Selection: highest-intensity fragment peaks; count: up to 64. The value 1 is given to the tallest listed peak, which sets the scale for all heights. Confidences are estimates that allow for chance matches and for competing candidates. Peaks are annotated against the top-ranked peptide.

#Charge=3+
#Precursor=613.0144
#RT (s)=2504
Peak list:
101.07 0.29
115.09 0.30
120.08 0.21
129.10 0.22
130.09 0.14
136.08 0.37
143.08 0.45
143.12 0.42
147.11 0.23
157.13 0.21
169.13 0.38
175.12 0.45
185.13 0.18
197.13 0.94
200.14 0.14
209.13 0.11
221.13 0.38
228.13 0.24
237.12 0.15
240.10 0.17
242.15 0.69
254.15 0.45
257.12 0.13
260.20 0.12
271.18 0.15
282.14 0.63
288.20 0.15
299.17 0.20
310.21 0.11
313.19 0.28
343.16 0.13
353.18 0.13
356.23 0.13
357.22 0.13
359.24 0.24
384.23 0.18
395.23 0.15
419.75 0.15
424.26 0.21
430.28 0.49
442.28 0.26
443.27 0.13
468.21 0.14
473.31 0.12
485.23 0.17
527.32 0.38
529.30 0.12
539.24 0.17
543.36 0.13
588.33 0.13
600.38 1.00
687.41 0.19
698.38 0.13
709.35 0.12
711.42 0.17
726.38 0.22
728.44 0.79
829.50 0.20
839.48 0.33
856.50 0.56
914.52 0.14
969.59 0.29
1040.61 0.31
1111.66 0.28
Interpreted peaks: 101.07 immonium Q, 115.09 a2, 143.08 b2, 157.13 internal LA-CO, 175.12 y1, 185.13 internal LA, 200.14 internal NL-CO, 228.13 internal NL, 242.15 b3, 257.12 internal QQ, 271.18 y2-NH3, 288.20 y2, 299.17 internal NLA, 313.19 b4, 343.16 internal DNL, 356.23 a5, 359.24 y3, 384.23 b5, 430.28 y4, 543.36 y5, 600.38 y6, 709.35 b8-NH3, 711.42 y7-NH3, 726.38 b8, 728.44 y7, 839.48 y8-NH3, 856.50 y8, 969.59 y9, 1040.61 y10, 1111.66 y11
ID: AAVAADNLAALQQGLAAIR (99%)
Modifications: none
Calculated mass: 1836.0217 Da
Matched intensity: 53%
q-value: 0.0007
Source protein: Beta-ketoacyl synthase (A1356_02520, A0AA91DAJ8)
Residues: 508-526

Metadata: Sample species: Methylomonas sp. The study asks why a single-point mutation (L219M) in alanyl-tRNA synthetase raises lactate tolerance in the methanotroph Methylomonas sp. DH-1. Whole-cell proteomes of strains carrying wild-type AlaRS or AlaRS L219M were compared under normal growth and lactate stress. The peptides come from proteins digested with trypsin. Mass spectrometer Q Exactive Plus, fragmentation HCD.